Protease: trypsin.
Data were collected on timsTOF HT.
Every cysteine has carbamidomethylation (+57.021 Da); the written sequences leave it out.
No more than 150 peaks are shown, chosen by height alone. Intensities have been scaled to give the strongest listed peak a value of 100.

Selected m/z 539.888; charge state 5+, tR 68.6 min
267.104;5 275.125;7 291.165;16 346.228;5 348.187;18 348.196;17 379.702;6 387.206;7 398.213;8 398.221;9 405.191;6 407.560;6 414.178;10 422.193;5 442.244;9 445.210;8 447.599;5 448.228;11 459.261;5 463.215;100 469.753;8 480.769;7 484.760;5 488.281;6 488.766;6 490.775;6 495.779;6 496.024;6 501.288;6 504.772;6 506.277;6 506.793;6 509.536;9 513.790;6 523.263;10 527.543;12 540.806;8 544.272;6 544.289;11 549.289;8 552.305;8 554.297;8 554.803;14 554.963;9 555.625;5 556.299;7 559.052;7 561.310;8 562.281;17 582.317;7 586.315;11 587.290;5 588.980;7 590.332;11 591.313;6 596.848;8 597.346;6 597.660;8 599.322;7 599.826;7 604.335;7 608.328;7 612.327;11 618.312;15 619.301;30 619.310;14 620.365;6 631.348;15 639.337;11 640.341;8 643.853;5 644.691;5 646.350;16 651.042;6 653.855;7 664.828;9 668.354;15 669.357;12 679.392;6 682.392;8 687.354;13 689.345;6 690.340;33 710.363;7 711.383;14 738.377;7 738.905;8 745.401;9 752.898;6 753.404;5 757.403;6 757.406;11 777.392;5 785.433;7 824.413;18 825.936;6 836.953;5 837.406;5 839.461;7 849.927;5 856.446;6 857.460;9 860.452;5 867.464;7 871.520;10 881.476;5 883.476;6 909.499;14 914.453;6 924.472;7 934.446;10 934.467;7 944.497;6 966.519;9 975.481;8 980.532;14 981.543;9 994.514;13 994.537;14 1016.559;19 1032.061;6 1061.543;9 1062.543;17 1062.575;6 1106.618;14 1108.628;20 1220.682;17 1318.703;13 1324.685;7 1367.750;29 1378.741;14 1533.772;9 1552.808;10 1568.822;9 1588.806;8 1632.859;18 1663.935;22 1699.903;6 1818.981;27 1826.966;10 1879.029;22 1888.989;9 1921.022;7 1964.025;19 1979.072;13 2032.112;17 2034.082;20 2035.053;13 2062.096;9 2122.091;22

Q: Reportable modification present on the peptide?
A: Yes, this peptide has deamidation on N20.

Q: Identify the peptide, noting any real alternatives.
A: VAHKHHFHILFHEKPFAGVN[+0.9840]GSGK
Match confidence: high, 99%

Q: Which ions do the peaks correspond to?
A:
291.165: y3
348.187: y4
463.215: y5
562.281: y6
619.301: y7
690.340: y8
837.406: y9
934.467: y10
1062.543: y11
664.828: y13++
738.377: y14++
1588.806: y15
857.460: b7
994.514: b8
554.297: b9++
1220.682: b10
407.560: b10+++
1367.750: b11
752.898: b12++
881.476: b14++
445.210: y5-H2O
544.272: y6-H2O
523.263: y11-NH3++
587.290: y12-H2O++
556.299: b5-NH3
994.537: b16-H2O++
966.519: a8
398.221: int(FHI)
414.178: int(FHE)
422.193: int(HHF)
753.404: b12++ iso1

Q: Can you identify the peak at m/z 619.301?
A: That's y7 at m/z 619.301, in other words the last 7 residues (GVNGSGK), charge 1+.

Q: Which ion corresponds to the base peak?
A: At m/z 463.215 the ion is y5, which denotes the last 5 residues (NGSGK), charge 1+.